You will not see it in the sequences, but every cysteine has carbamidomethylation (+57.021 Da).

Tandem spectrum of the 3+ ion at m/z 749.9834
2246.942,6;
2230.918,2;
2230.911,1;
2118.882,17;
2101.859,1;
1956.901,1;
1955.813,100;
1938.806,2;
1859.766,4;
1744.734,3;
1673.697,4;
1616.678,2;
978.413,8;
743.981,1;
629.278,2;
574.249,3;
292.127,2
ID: GAYPNAGPIEWDSEMHGMER with an M+1 precursor (confidence 0.65) / GAYPN(deam)AGPIEWDSEMHGMER (confidence 0.25)
Either deamidation, or the instrument picked a heavier isotope.
Protein: Uncharacterized protein (Amuc_1409, B2UKV9)
Measured neutral mass: 2246.928 Da (M+1 peak)
Marked peaks (first sequence):
2246.942,6 (p);
2230.918,2 (unknown);
2230.911,1 (unknown);
2118.882,17 (y18);
2101.859,1 (y18-NH3);
1956.901,1 (unknown);
1955.813,100 (y17);
1938.806,2 (y17-NH3);
1859.766,4 (unknown);
1744.734,3 (y15);
1673.697,4 (y14);
1616.678,2 (y13);
978.413,8 (y17++);
743.981,1 (p-NH3+++);
629.278,2 (y5);
574.249,3 (b6);
292.127,2 (b3)

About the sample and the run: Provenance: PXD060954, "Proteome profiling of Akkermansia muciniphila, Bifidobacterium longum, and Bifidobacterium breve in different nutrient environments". Species sampled: Akkermansia muciniphila ATCC BAA-835. The sample: strain: ATCC BAA-835; treatment: monoculture; medium: BHI base medium; material: cell pellet; time: 24 h. Digestion enzyme: trypsin. Instrument used: timsTOF Pro.